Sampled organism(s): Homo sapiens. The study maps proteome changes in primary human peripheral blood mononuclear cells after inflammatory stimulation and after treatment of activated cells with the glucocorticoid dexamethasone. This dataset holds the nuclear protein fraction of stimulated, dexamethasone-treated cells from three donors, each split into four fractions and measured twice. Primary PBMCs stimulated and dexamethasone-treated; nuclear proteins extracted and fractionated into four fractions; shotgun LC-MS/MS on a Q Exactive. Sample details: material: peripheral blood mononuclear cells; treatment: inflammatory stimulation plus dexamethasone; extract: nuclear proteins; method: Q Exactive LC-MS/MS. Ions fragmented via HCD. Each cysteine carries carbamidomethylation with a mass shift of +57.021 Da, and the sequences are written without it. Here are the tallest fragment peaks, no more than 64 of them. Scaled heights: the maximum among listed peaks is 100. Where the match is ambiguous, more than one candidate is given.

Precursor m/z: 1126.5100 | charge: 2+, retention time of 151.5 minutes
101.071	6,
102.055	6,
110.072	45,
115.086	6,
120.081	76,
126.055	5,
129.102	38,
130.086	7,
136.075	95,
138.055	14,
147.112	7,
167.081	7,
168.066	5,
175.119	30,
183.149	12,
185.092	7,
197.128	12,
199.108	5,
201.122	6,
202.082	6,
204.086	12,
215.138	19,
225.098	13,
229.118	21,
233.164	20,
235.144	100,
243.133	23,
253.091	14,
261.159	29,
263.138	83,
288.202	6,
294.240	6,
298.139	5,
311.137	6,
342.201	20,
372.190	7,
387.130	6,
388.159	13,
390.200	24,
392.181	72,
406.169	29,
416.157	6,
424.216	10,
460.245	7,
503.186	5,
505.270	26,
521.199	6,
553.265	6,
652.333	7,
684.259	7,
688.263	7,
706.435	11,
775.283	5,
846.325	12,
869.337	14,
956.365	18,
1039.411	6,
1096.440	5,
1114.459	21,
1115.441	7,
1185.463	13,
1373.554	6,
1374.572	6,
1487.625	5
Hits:
1) YVELFLNSTAGTSGGAYDHSY (very strong)
Mods: none | Monoisotopic mass: 2251.0069 Da | Share of listed intensity explained: 76% | From protein: Heterogeneous nuclear ribonucleoprotein H2 (HNRNPH2, P55795) | Protein positions: 356-376 | Organism: Homo sapiens | Neutral mass: 2251.005 Da
Peaks accounted for: a2 at 235.144, imm(Y) at 136.075, b2 at 263.138, imm(F) at 120.081, b3 at 392.181, imm(H) at 110.072, y3 at 406.169, LF internal at 261.159, b4 at 505.270, ELF internal at 390.200, EL internal at 243.133, VE internal at 229.118, y11 at 1114.459, LF-CO internal at 233.164, VEL internal at 342.201, EL-CO internal at 215.138, y9 at 956.365, DH internal at 253.091, y8 at 869.337, y3-H2O at 388.159, HS internal at 225.098, y12 at 1185.463, ELF-H2O internal at 372.190, y5 at 684.259, b5 at 652.333, y10-H2O at 1039.411, VE-CO internal at 201.122, y4 at 521.199, imm(E) at 102.055, YDH internal at 416.157, NS internal at 202.082, y14 at 1373.554, y11-H2O at 1096.440, y4-H2O at 503.186